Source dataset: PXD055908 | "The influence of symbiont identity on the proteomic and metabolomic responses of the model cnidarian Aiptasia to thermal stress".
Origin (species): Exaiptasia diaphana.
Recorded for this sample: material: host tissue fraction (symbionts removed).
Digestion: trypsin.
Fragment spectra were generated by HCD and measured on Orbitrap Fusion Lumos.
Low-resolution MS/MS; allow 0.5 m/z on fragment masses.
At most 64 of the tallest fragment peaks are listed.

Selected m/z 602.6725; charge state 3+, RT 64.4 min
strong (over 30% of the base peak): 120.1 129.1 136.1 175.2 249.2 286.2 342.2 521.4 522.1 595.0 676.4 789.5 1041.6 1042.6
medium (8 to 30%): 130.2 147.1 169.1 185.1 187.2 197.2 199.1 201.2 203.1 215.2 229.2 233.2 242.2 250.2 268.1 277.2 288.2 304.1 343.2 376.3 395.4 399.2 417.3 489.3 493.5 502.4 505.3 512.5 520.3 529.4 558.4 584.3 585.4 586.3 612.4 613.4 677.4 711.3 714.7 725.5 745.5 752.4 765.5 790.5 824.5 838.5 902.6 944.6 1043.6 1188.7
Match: YILDIFPAEADKVLAK 99%
Chemical formula: C86H136N18O24
Precursor mass error: -1.0 ppm
Bonds covered: 7 of 15
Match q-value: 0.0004
From protein: Uncharacterized protein (A0A913XF87)
Organism: Exaiptasia diaphana
Precursor neutral mass: 1804.996 Da
Residues the ladder does not order: Y1-I2, L3-D4, A8-D11, K12-A15
Ions assigned: 120.1 is imm F; 129.1 is y1-H2O; 136.1 is imm Y; 147.1 is y1; 201.2 is y2-NH3; 249.2 is a2; 277.2 is b2; 505.3 is b4; 521.4 is y10++; 558.4 is y5; 595.0 is y11++; 765.5 is b6 or y14++; 944.6 is y9; 1041.6 is y10; 1042.6 is y10 isotope; 1188.7 is y11